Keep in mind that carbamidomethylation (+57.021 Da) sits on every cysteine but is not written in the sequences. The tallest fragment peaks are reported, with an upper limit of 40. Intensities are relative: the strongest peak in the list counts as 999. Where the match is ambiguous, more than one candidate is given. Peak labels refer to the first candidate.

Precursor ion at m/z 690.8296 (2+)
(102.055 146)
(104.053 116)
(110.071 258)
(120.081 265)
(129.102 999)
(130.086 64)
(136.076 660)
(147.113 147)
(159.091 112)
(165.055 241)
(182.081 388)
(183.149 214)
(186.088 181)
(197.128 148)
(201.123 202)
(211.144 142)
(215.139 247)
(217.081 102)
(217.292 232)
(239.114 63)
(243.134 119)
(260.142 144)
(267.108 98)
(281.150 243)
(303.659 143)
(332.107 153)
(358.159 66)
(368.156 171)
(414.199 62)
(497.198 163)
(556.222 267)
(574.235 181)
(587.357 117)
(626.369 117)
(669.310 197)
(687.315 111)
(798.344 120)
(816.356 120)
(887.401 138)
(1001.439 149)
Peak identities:
ion	m/z
a1+	102.06
immonium Y	136.08
y1+	182.08
a2+	215.14
b2+	243.13
y2+	281.15
int. SED	332.11
int. EDI	358.16
int. EANV	414.20
b5-H2O+	556.22
b5+	574.24
b6-H2O+	669.31
b6+	687.32
b7-H2O+	798.34
b7+	816.36
b8+	887.40
b9+	1001.44
Rank 1: ELSEDIEANVVY (prob. 99%)
PTMs: none | Chemical formula: C60H93N13O24 | Error: -0.7 ppm | Bond coverage: 8 of 11 | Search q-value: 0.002 | Source protein: 3-oxoacyl-[acyl-carrier-protein] synthase 2 (fabF, A0AAX1K2D4) | Location: 367-378 | Taxon: Streptococcus mutans | Neutral mass: 1379.645 Da | Specificity: one end was not made by the enzyme | Residues whose order the peaks leave open: E1-L2, S3-D5

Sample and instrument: Sample species: Streptococcus mutans serotype C. Sample details: material: cytoplasmic membrane; medium: Terleckyj defined medium; genotype: wild type. The proteins had been digested by trypsin. Which instrument? Q Exactive HF.